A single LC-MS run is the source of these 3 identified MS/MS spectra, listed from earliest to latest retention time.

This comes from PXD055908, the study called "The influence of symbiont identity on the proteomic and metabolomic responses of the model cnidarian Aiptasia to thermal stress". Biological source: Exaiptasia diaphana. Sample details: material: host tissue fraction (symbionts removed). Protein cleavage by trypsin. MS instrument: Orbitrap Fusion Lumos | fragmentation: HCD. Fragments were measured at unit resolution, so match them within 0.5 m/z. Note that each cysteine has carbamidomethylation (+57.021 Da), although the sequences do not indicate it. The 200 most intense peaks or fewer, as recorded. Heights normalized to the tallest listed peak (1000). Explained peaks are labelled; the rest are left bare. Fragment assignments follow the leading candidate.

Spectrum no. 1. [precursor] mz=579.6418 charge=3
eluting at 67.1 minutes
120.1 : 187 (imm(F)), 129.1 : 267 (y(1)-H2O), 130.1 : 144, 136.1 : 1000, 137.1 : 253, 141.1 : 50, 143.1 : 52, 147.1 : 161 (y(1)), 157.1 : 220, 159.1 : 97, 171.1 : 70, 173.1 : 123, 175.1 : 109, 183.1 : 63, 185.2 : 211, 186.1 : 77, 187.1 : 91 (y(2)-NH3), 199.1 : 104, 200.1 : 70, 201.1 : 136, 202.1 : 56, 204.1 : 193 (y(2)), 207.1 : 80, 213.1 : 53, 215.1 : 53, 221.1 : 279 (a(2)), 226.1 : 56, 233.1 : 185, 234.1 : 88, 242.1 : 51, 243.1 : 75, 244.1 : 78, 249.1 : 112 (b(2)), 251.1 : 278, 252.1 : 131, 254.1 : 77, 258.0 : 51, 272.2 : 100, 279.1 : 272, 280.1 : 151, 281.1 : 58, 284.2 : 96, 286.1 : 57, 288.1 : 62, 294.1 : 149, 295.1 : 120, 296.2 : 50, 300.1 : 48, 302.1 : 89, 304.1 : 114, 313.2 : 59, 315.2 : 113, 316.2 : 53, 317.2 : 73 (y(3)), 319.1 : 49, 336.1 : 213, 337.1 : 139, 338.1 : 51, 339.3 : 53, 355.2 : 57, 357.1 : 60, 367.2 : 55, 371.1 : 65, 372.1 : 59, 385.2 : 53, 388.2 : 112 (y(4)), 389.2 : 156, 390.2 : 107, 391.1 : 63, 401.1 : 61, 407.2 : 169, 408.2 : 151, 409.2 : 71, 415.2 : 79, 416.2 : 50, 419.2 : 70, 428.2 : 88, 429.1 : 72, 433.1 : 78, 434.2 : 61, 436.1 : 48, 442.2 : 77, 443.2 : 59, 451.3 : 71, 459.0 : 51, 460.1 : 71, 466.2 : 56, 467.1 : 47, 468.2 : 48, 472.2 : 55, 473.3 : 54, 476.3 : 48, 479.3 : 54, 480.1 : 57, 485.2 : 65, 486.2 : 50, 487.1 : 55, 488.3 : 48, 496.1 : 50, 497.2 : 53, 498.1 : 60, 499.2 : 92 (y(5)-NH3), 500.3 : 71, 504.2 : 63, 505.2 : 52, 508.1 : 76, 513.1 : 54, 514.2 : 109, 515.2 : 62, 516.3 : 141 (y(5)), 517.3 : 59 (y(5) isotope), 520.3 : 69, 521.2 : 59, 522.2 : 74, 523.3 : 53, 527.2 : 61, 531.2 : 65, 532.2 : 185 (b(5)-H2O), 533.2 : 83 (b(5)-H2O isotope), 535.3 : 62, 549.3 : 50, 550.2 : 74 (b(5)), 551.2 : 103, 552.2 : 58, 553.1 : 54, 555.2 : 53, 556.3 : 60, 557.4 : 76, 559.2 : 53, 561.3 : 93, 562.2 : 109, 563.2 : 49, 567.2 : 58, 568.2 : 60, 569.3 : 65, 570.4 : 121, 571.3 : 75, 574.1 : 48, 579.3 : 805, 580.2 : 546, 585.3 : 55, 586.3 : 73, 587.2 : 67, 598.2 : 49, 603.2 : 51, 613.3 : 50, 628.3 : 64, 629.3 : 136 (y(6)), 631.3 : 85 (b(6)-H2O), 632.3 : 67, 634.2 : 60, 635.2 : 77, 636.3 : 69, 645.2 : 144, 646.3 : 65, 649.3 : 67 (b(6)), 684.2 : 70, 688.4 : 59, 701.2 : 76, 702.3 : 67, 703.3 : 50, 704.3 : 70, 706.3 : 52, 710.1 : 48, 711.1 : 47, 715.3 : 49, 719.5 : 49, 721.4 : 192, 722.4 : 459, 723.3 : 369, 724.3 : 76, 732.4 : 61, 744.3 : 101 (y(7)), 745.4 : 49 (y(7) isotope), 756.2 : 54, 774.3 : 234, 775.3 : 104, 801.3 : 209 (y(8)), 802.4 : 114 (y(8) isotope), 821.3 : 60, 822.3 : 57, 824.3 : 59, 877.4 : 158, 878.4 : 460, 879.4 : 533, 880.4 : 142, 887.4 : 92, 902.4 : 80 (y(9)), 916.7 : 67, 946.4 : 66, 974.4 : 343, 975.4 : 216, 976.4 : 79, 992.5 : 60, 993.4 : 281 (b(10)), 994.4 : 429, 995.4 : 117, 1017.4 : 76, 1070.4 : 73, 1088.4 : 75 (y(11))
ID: TFTTVVADTGDIQAIGK
Probability correct: 0.99
Not ruled out: n/a
Modified residues: none
Formula: C76H125N19O27
Neutral mass: 1735.904 Da
Order not fixed by the main ion series: T1-F2, T3-V5, A7-D8

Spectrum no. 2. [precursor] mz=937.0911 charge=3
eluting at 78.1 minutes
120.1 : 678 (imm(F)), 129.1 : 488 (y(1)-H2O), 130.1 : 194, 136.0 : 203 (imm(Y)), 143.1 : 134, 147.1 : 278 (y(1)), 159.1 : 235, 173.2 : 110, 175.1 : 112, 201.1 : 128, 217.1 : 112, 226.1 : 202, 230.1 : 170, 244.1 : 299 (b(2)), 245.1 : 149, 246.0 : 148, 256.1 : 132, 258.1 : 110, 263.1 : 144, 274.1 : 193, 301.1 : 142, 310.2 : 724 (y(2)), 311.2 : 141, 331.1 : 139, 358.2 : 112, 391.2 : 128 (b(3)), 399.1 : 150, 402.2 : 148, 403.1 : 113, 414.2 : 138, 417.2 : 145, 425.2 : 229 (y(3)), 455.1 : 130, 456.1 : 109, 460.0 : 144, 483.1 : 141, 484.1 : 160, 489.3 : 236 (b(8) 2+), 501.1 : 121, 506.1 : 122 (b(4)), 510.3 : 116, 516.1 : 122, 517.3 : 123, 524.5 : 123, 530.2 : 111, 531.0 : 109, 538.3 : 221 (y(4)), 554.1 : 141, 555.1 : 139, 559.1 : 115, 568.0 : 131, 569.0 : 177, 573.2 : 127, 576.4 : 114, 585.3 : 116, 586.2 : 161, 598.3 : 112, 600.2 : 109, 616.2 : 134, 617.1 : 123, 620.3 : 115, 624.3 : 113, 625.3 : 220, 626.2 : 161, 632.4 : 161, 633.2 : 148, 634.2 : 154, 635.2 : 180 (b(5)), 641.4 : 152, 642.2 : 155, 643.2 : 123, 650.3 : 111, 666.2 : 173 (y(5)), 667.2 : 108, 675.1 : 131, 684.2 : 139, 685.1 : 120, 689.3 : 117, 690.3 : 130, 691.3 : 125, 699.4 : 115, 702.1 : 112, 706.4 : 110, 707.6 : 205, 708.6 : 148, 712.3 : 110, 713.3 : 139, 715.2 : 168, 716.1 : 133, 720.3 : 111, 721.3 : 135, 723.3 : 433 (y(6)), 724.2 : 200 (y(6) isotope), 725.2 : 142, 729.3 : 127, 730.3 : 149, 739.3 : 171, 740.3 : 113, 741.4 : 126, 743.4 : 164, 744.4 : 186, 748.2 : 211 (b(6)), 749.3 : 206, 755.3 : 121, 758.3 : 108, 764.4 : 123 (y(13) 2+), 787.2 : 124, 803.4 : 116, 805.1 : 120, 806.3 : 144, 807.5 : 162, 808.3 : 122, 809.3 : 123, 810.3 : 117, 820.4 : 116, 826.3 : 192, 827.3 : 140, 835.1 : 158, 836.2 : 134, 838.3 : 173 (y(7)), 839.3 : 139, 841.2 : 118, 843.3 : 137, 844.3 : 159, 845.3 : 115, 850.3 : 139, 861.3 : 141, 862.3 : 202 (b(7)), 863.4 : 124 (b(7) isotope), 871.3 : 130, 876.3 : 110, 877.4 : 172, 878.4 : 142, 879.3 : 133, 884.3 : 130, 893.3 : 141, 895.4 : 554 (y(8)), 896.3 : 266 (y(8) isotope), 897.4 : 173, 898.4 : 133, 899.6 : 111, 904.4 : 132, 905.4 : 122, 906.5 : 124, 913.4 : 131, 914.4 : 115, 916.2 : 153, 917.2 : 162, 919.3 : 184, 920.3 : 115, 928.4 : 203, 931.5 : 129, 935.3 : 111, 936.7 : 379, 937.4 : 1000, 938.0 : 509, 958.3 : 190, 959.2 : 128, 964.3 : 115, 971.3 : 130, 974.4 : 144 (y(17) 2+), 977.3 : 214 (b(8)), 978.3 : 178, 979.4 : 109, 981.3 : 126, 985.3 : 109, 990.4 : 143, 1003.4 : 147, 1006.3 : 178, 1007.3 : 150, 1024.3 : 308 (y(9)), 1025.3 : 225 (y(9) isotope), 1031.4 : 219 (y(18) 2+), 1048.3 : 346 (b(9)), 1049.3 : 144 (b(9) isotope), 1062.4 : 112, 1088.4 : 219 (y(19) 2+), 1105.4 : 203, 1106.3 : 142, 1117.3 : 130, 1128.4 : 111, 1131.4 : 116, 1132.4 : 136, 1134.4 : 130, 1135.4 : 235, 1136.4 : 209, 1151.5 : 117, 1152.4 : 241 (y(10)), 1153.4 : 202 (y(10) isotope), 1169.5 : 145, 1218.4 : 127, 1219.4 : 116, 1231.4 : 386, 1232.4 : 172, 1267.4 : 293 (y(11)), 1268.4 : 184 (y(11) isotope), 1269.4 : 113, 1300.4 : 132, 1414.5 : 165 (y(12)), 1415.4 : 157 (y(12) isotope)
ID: DKM[Oxidation]DEINDAFSLFDQEGDGKLDYK
Probability correct: 0.99
Not ruled out: n/a
Modified residues: oxidation on M3
Formula: C121H181N29O46S
Neutral mass: 2808.251 Da
Order not fixed by the main ion series: D1-K2, F10-S11

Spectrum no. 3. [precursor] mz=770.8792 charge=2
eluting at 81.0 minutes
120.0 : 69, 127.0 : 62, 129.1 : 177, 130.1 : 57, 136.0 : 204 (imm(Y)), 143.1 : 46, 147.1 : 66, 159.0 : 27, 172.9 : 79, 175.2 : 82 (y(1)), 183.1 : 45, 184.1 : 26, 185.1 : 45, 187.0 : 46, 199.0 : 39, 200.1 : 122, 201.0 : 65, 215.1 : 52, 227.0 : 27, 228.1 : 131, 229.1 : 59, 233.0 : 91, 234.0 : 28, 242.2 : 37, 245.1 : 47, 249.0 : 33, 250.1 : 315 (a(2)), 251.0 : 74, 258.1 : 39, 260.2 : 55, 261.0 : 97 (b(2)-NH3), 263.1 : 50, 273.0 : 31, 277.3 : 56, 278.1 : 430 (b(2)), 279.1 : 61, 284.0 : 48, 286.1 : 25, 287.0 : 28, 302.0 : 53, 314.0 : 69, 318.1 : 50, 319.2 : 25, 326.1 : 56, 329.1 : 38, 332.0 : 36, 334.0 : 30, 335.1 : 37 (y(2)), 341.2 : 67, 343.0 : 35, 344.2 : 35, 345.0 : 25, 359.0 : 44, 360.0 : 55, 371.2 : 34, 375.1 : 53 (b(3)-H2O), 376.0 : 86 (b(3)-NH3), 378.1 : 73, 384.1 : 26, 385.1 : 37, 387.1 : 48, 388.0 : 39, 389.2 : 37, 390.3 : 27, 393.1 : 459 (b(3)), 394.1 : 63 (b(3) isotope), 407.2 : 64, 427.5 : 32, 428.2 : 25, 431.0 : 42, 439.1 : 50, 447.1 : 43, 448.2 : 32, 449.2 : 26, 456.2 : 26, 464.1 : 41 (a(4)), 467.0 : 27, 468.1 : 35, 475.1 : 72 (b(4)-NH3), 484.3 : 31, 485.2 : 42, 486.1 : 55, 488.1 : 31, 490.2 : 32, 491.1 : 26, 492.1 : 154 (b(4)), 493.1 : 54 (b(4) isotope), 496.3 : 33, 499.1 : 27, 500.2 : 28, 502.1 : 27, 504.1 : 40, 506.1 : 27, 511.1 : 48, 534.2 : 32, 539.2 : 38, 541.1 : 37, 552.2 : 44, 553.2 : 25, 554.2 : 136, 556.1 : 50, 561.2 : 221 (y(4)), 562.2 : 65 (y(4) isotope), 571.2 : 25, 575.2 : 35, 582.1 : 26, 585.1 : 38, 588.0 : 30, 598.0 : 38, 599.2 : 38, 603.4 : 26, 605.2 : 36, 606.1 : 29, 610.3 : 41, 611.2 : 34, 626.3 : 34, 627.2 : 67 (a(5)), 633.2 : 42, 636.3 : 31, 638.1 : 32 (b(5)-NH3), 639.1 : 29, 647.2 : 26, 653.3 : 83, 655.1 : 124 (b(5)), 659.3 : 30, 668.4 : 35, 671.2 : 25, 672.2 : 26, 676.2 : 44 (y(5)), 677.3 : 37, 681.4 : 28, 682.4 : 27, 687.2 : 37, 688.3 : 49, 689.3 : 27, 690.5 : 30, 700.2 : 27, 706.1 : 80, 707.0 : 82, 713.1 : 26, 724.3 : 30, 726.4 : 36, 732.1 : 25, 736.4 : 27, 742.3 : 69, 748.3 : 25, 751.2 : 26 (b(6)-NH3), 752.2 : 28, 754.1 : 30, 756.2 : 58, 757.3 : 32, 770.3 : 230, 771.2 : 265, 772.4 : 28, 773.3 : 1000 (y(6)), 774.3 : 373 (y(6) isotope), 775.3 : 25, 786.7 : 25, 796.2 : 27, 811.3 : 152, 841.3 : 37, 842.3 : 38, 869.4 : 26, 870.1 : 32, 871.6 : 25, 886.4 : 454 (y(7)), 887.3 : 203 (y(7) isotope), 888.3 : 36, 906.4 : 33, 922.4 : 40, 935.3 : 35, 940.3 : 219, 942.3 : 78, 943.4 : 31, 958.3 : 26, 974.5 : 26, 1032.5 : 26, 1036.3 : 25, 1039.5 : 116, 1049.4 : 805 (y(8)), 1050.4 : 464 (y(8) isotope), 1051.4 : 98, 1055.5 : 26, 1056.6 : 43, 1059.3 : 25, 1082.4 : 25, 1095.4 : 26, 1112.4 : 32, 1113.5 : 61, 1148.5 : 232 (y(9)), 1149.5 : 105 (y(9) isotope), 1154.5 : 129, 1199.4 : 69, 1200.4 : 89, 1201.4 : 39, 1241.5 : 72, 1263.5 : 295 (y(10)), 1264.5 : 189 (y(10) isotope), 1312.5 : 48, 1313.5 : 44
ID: NYDVYLPDLICR
Probability correct: 0.99
Not ruled out: n/a
Modified residues: only the fixed ones
Formula: C69H105N17O21S
Neutral mass: 1539.744 Da
Order not fixed by the main ion series: N1-Y2